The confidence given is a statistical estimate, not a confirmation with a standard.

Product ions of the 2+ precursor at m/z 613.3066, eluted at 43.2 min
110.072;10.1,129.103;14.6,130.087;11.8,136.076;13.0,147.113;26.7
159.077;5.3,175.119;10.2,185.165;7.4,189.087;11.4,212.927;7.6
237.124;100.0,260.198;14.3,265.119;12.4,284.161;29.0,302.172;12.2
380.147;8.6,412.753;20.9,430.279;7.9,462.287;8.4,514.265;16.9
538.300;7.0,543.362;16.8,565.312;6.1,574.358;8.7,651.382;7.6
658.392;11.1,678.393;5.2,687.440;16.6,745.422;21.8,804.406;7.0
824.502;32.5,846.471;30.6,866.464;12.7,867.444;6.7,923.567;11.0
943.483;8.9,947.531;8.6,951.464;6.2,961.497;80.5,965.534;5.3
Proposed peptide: TYDTSDLAAIR, confident, 99%
Intensity explained: 51%; Source protein: Arginine--tRNA ligase, cytoplasmic (rars1, Q7ZVF4); Position in protein: 384-394; Organism: Danio rerio; Precursor neutral mass: 1224.599 Da; Order not fixed by the main ion series: T1-Y2, A8-I10
Identified fragments: 175.119: y1; 430.279: y4; 543.362: y5; 658.392: y6; 745.422: y7; 846.471: y8; 961.497: y9; 265.119: b2; 380.147: b3; 943.483: y9-H2O; 237.124: a2; 189.087: TS internal; 136.076: imm Y

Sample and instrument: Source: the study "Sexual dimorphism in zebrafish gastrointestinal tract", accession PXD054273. Organism of origin: Danio rerio. The protease here was trypsin. Note that the data were acquired on Q Exactive HF with HCD fragmentation.